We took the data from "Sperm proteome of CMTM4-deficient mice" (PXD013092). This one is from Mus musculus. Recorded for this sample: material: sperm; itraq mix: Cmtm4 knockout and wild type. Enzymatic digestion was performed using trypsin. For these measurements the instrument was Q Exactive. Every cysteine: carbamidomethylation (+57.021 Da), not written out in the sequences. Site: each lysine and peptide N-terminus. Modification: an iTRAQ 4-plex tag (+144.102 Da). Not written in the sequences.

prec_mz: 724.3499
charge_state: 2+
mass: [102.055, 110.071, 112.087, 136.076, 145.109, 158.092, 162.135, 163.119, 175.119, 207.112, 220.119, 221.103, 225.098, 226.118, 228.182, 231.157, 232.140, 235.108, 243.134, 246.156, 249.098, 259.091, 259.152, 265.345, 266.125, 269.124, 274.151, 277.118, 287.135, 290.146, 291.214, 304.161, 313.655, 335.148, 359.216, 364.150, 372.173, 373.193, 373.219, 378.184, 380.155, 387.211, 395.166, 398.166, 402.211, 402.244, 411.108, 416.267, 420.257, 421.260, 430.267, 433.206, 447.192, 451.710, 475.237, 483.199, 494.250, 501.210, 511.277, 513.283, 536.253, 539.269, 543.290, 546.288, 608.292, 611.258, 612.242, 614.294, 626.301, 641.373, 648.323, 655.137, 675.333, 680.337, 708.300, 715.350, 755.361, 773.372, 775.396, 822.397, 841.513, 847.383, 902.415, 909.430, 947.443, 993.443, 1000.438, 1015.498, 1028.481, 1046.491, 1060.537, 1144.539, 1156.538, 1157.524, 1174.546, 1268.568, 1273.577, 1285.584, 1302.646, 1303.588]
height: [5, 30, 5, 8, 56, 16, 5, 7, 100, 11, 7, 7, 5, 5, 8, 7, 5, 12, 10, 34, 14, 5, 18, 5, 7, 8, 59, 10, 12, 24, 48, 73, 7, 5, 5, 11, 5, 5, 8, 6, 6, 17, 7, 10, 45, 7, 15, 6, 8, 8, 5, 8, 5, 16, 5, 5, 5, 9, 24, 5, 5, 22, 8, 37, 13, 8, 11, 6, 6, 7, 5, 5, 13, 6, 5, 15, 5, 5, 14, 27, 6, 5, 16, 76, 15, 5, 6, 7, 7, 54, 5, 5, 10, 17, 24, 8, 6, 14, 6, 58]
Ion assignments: {"175.119": "y1", "304.161": "y2", "433.206": "y3", "546.288": "y4", "675.333": "y5", "822.397": "y6", "909.430": "y7", "1046.491": "y8", "1174.546": "y9", "274.151": "b1", "402.211": "b2", "539.269": "b3", "626.301": "b4", "773.372": "b5", "902.415": "b6", "451.710": "b6++", "1015.498": "b7", "1144.539": "b8", "1273.577": "b9", "158.092": "y1-NH3", "287.135": "y2-NH3", "1028.481": "y8-H2O", "1156.538": "y9-H2O", "1157.524": "y9-NH3", "608.292": "b4-H2O", "755.361": "b5-H2O", "378.184": "b5-H2O++", "246.156": "a1", "511.277": "a3", "715.350": "precursor-H2O++", "207.112": "int. SF-CO", "225.098": "int. HS", "235.108": "int. SF", "243.134": "int. EL", "259.091": "int. EE", "266.125": "int. QH", "277.118": "int. FE", "364.150": "int. SFE", "501.210": "int. HSFE", "102.055": "immonium E", "110.071": "immonium H", "112.087": "immonium R-NH3", "145.109": "cleaved tag"}
Suggested sequence: EQHSFELEER
Confidence in the match: confident
Modified residues: only the fixed ones | Monoisotopic mass: 1446.6861 Da | Explained intensity: 64% | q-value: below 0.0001 | Protein match: Atlastin-3 (Atl3, Q91YH5) | Residues: 35-44 | Measured neutral mass: 1446.685 Da